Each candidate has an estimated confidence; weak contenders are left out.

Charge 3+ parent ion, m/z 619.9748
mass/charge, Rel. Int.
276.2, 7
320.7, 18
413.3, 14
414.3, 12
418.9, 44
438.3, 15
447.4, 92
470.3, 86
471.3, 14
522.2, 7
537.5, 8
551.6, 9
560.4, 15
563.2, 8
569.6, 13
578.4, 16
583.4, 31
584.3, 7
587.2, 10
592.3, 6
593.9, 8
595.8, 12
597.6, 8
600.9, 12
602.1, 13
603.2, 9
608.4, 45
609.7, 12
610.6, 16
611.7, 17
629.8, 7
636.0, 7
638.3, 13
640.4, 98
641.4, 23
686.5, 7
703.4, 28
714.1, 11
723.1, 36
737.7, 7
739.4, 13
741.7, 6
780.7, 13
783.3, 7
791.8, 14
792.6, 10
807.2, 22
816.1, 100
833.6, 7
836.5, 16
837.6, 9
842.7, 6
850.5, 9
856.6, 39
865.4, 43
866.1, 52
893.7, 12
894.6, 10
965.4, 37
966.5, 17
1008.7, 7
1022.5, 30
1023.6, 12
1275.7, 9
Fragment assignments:
m/z 276.2: y2 +TR
m/z 413.3: y3 +H
m/z 470.3: y4 +G
m/z 583.4: y5 +I
m/z 640.4: y6 +G
m/z 320.7: y6²⁺
m/z 739.4: y7 +V
m/z 836.5: y8 +P
m/z 418.9: y8²⁺
m/z 893.7: y9 +G
m/z 447.4: y9²⁺
m/z 1008.7: y10 +D
m/z 578.4: y11²⁺ +F
m/z 636.0: y12²⁺ +D
m/z 723.1: y14²⁺ +SS
m/z 780.7: y15²⁺ +D
m/z 816.1: y16²⁺ +A
m/z 865.4: y17²⁺ +V
m/z 703.4: b7
m/z 850.5: b8 +F
m/z 965.4: b9 +D
m/z 1022.5: b10 +G
m/z 609.7: b12²⁺ +PV
m/z 1275.7: b13 +G
m/z 638.3: b13²⁺
m/z 791.8: b16²⁺ +IGH
m/z 842.7: b17²⁺ +T
m/z 438.3: y9-H2O²⁺
m/z 569.6: y11-H2O²⁺
m/z 714.1: y14-H2O²⁺
m/z 856.6: y17-H2O²⁺
m/z 600.9: b12-H2O²⁺
m/z 560.4: b11²⁺ or a6
m/z 471.3: y4 iso1
m/z 584.3: y5 iso1
m/z 641.4: y6 iso1
m/z 837.6: y8 iso1
m/z 966.5: b9 iso1
m/z 1023.6: b10 iso1
Proposed peptides: {"KVADSSDFDGPVGIGHTR": "secure, 99%"}
Elemental formula: C79H124N24O28
Theoretical neutral mass: 1856.9017 Da
Error: +0.5 ppm
Bonds covered: 16 of 17

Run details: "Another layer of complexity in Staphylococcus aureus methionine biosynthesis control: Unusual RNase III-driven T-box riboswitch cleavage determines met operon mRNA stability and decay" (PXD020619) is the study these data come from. The biological material was derived from Staphylococcus aureus subsp. aureus str. Newman. Sample details: strain: Newman; material: cells; medium: chemically defined medium without methionine; treatment: methionine addition after methionine deprivation; dose: 10 mM methionine; time: 240 min after methionine addition; method: Orbitrap Elite, label-free. Protein cleavage by trypsin. For these spectra the fragmentation method was CID. The fragment scans are low resolution (about ±0.5 m/z).